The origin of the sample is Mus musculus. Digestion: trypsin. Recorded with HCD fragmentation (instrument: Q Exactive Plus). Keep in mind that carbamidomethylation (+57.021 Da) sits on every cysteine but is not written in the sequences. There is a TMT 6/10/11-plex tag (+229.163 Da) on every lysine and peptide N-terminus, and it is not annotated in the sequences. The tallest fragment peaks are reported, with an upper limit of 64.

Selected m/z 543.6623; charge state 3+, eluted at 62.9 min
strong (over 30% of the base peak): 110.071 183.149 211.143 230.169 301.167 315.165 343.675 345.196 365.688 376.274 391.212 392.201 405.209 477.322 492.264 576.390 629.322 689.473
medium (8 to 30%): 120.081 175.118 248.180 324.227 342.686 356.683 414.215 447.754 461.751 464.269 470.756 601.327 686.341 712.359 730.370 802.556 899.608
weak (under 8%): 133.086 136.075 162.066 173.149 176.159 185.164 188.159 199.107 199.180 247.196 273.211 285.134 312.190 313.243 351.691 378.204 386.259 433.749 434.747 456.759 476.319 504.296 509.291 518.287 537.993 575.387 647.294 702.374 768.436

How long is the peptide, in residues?
Residue count: 10.

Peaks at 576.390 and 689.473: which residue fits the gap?
Taking the difference yields 113.083, in agreement with leucine or isoleucine (L/I), residue mass 113.084.

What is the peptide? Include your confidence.
- DFHTPIIVTK (prob. 0.99)

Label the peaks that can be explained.
477.322 → y2
183.149 → PI-28 internal
576.390 → y3
110.071 → immonium H
230.169 → intact tag
689.473 → y4
492.264 → b2
376.274 → y1
211.143 → PI internal
345.196 → b1
405.209 → b5-18^2
315.165 → b3^2
629.322 → b3
365.688 → b4^2
356.683 → b4-18^2
464.269 → a2
730.370 → b4
461.751 → b6-18^2
601.327 → a3
120.081 → immonium F
324.227 → PII internal
470.756 → b6^2
899.608 → y6
414.215 → b5^2
802.556 → y5
712.359 → b4-18
702.374 → a4
312.190 → TPI internal
285.134 → FH internal
199.107 → TP internal

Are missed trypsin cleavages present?
No missed cleavages.

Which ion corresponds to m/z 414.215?
That's b5^2 at m/z 414.215, in other words the first 5 residues (DFHTP), charge 2+.